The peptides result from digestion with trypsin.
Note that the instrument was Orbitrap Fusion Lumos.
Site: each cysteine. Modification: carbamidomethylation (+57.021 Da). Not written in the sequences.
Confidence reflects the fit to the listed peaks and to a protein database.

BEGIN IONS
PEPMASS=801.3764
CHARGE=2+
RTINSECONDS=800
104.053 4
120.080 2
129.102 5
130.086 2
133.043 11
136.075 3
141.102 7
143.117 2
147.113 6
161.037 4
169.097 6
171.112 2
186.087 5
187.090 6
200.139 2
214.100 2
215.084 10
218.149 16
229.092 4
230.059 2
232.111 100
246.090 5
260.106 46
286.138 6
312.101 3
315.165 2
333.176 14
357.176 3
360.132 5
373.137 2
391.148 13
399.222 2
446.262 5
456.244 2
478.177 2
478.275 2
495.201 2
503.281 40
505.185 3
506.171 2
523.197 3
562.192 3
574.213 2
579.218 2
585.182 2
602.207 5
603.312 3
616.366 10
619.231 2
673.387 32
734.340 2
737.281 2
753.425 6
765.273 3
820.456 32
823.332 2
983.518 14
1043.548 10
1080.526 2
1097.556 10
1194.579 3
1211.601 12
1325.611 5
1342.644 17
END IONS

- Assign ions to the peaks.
  y1 147.113
y2 218.149
y3 333.176
y4 446.262
y5 503.281
y6 616.366
y7 673.387
y8 820.456
y9 983.518
y10 1097.556
y11 1211.601
y12 1342.644
b2 260.106
b3 391.148
b4 505.185
b5 619.231
y1-H2O 129.102
y1-NH3 130.086
y2-H2O 200.139
y3-H2O 315.165
y10-NH3 1080.526
y11-NH3 1194.579
y12-NH3 1325.611
b3-H2O 373.137
b5-NH3 602.207
b6-NH3 765.273
a1 133.043
a2 232.111
internal GI-CO 143.117
internal GI 171.112
internal NN 229.092
internal MN 246.090
internal GLD 286.138
internal GLDA 357.176
internal MNN 360.132
internal IGLD 399.222
internal MNNY 523.197
M immonium 104.053
F immonium 120.080
Y immonium 136.075

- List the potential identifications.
  CVMNNYFGIGLDAK
Reliability: very high

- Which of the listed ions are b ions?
  b2, b3, b4 and b5.

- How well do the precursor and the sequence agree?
  m/z calculated: 801.3762. Resulting error: +0.3 ppm.

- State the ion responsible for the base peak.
  m/z: 232.111 | Ion: a2 | Description: the first 2 residues (CV), charge 1+, minus CO

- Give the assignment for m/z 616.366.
  That's y6 at m/z 616.366, in other words the last 6 residues (IGLDAK), charge 1+.